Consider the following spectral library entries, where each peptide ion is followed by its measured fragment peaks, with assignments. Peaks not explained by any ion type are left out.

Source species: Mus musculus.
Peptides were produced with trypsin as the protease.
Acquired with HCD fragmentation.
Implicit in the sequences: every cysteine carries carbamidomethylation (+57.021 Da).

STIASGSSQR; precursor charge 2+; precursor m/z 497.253
• mz:175.119 ab:16 "y1+"
• mz:189.087 ab:14 "b2+"
• mz:284.160 ab:20 "b3-H2O+"
• mz:477.244 ab:9 "y4+"
• mz:534.264 ab:24 "y5+"
• mz:621.297 ab:57 "y6+"
• mz:674.323 ab:9 "y7-H2O+"
• mz:692.334 ab:100 "y7+"
• mz:805.417 ab:30 "y8+"
How sure: 0.99

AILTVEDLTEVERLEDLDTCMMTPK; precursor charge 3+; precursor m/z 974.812
• mz:129.102 ab:12 "y1-H2O+"
• mz:147.113 ab:12 "y1+"
• mz:157.134 ab:93 "a2+"
• mz:185.129 ab:83 "b2+"
• mz:187.144 ab:12 "internal-LT-CO"
• mz:197.128 ab:12 "internal-LT-H2O"
• mz:201.124 ab:18 "internal-TV"
• mz:215.139 ab:27 "internal-LT"
• mz:226.155 ab:15 "y2-H2O+"
• mz:244.166 ab:100 "y2+"
• mz:298.212 ab:29 "b3+"
• mz:345.214 ab:44 "y3+"
• mz:381.252 ab:42 "b4-H2O+"
• mz:399.258 ab:19 "b4+"
• mz:480.319 ab:20 "b5-H2O+"
• mz:868.384 ab:26 "y7+"
• mz:983.954 ab:17 "y16++"
• mz:1034.478 ab:28 "y17++"
• mz:1091.009 ab:18 "y18++"
• mz:1091.509 ab:30 "y18++ M+1"
• mz:1096.488 ab:30 "y9+"
• mz:1148.543 ab:27 "y19++"
• mz:1149.037 ab:43 "y19++ M+1"
• mz:1204.046 ab:19 "y20-H2O++"
• mz:1211.513 ab:11 "y10+"
• mz:1213.062 ab:66 "y20++"
• mz:1262.596 ab:29 "y21++"
• mz:1263.094 ab:59 "y21++ M+1"
• mz:1304.602 ab:17 "y22-NH3++"
• mz:1313.112 ab:55 "y22++"
• mz:1360.634 ab:12 "y23-H2O++"
• mz:1361.152 ab:12 "y23-NH3++"
• mz:1369.657 ab:17 "y23++"
How sure: 0.99

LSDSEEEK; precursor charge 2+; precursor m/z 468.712
• mz:129.102 ab:28 "y1-H2O+"
• mz:130.086 ab:15 "y1-NH3+"
• mz:147.113 ab:9 "y1+"
• mz:173.128 ab:26 "a2+"
• mz:217.083 ab:7 "internal-SE"
• mz:258.145 ab:16 "y2-H2O+"
• mz:259.093 ab:9 "internal-EE"
• mz:276.155 ab:14 "y2+"
• mz:387.188 ab:21 "y3-H2O+"
• mz:419.142 ab:9 "internal-SDSE"
• mz:621.274 ab:37 "y5+"
• mz:736.300 ab:48 "y6+"
• mz:823.333 ab:100 "y7+"
How sure: 0.99